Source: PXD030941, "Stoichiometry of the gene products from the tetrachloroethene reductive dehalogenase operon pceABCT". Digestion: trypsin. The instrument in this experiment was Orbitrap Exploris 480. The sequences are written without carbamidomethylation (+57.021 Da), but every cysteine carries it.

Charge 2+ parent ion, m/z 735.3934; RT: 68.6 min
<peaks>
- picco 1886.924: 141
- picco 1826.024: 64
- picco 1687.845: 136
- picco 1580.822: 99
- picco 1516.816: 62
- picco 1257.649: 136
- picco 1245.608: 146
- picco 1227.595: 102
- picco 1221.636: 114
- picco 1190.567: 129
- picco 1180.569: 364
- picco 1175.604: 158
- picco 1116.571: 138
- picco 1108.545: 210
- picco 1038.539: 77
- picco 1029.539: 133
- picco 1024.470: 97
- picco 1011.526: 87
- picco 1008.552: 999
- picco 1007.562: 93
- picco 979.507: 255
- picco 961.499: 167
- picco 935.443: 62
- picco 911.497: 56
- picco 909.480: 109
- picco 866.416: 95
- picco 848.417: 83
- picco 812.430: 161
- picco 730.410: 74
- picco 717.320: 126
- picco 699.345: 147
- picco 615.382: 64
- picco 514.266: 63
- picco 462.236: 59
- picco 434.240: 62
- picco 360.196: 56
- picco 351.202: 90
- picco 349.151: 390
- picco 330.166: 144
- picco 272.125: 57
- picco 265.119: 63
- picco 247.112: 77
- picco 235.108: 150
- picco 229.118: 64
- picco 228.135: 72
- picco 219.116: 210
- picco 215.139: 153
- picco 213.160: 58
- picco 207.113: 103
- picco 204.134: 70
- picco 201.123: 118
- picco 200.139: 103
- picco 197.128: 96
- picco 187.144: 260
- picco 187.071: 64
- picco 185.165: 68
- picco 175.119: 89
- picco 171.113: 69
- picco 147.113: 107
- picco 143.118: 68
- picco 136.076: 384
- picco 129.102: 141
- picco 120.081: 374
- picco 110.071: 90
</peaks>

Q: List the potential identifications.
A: YANLPVLGQFYGK - very strong

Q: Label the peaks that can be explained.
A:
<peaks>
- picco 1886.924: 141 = ?
- picco 1826.024: 64 = ?
- picco 1687.845: 136 = ?
- picco 1580.822: 99 = ?
- picco 1516.816: 62 = ?
- picco 1257.649: 136 = ?
- picco 1245.608: 146 = ?
- picco 1227.595: 102 = ?
- picco 1221.636: 114 = ?
- picco 1190.567: 129 = ?
- picco 1180.569: 364 = ?
- picco 1175.604: 158 = ?
- picco 1116.571: 138 = ?
- picco 1108.545: 210 = ?
- picco 1038.539: 77 = ?
- picco 1029.539: 133 = ?
- picco 1024.470: 97 = ?
- picco 1011.526: 87 = ?
- picco 1008.552: 999 = y9+
- picco 1007.562: 93 = ?
- picco 979.507: 255 = ?
- picco 961.499: 167 = ?
- picco 935.443: 62 = ?
- picco 911.497: 56 = y8+
- picco 909.480: 109 = ?
- picco 866.416: 95 = ?
- picco 848.417: 83 = ?
- picco 812.430: 161 = y7+
- picco 730.410: 74 = ?
- picco 717.320: 126 = ?
- picco 699.345: 147 = y6+
- picco 615.382: 64 = ?
- picco 514.266: 63 = y4+
- picco 462.236: 59 = b4+
- picco 434.240: 62 = a4+
- picco 360.196: 56 = ?
- picco 351.202: 90 = ?
- picco 349.151: 390 = b3+
- picco 330.166: 144 = ?
- picco 272.125: 57 = ?
- picco 265.119: 63 = ?
- picco 247.112: 77 = ?
- picco 235.108: 150 = b2+
- picco 229.118: 64 = ?
- picco 228.135: 72 = ?
- picco 219.116: 210 = ?
- picco 215.139: 153 = ?
- picco 213.160: 58 = ?
- picco 207.113: 103 = a2+
- picco 204.134: 70 = y2+
- picco 201.123: 118 = ?
- picco 200.139: 103 = ?
- picco 197.128: 96 = ?
- picco 187.144: 260 = ?
- picco 187.071: 64 = ?
- picco 185.165: 68 = ?
- picco 175.119: 89 = ?
- picco 171.113: 69 = ?
- picco 147.113: 107 = y1+
- picco 143.118: 68 = ?
- picco 136.076: 384 = Y immonium
- picco 129.102: 141 = y1-H2O+
- picco 120.081: 374 = F immonium
- picco 110.071: 90 = ?
</peaks>

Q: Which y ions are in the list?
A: y1, y2, y4, y6, y7, y8 and y9.